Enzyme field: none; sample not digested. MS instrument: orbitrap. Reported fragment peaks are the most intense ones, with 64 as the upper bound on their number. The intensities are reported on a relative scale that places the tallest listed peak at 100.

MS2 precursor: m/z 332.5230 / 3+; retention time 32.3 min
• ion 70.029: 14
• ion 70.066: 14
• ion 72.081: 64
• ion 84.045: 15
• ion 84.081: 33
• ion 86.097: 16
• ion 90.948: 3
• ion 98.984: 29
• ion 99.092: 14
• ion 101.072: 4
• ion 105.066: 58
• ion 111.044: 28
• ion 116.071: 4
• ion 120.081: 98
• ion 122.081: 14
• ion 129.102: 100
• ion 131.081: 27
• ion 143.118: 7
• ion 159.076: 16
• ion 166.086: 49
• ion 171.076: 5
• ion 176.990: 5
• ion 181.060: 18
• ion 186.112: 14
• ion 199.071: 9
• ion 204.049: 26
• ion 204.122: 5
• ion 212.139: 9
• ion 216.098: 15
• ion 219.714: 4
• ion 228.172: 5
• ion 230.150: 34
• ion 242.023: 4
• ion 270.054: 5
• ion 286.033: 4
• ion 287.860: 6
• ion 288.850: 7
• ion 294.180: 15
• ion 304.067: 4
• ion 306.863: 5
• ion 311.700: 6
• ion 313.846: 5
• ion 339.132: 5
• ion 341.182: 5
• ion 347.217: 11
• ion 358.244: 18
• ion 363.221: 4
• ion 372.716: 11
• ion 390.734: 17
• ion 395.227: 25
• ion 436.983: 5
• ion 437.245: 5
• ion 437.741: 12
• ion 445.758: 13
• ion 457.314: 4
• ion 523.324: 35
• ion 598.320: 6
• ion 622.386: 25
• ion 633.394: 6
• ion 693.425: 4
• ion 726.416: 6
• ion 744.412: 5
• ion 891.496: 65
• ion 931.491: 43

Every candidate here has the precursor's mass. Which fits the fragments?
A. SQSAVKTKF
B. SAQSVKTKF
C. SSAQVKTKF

A

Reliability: 99%
Labelled peaks: {"120.081": "imm F", "891.496": "y8-NH3", "72.081": "imm V", "166.086": "y1", "523.324": "y4", "84.081": "imm K-NH3", "395.227": "y3", "622.386": "y5", "358.244": "KTK internal", "390.734": "y7++", "294.180": "y2", "84.045": "imm Q-NH3", "216.098": "b2", "445.758": "y8-H2O++", "347.217": "y6++", "199.071": "b2-NH3", "311.700": "y5++", "457.314": "VKTK internal", "693.425": "y6", "101.072": "imm Q"}